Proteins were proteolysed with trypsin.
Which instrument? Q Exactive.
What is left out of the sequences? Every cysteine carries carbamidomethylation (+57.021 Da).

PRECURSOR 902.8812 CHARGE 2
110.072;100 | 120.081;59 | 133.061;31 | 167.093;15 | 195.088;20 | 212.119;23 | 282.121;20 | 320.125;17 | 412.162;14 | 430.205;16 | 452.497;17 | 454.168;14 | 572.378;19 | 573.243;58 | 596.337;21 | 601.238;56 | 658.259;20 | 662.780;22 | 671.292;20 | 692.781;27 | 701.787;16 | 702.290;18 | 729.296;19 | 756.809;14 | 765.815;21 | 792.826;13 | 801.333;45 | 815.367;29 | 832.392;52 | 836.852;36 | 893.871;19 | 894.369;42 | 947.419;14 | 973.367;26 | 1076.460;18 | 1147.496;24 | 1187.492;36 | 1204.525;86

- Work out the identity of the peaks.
  - y1, 133.06
- y8, 832.39
- y9, 947.42
- y10, 1076.46
- y11, 1147.50
- y12, 1204.53
- y13++, 671.29
- b3, 320.13
- b6, 601.24
- b7, 658.26
- b8, 729.30
- b10, 973.37
- b14++, 701.79
- b15++, 765.82
- b16++, 801.33
- b17++, 836.85
- y8-NH3, 815.37
- y12-NH3, 1187.49
- y13-NH3++, 662.78
- b14-H2O++, 692.78
- b15-H2O++, 756.81
- b16-NH3++, 792.83
- a6, 573.24
- prec-H2O++, 893.87
- prec-NH3++, 894.37
- internal GH-CO, 167.09
- internal GH, 195.09
- internal SGH, 282.12
- internal DSRA, 430.21
- immonium H, 110.07
- immonium F, 120.08
- b14++ M+1, 702.29

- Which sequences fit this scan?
  - FGDSGHGAEDSRADQAAN | 99%

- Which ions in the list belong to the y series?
  y1, y8, y9, y10, y11, y12 and y13.

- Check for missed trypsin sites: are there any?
  1 altogether: after R12.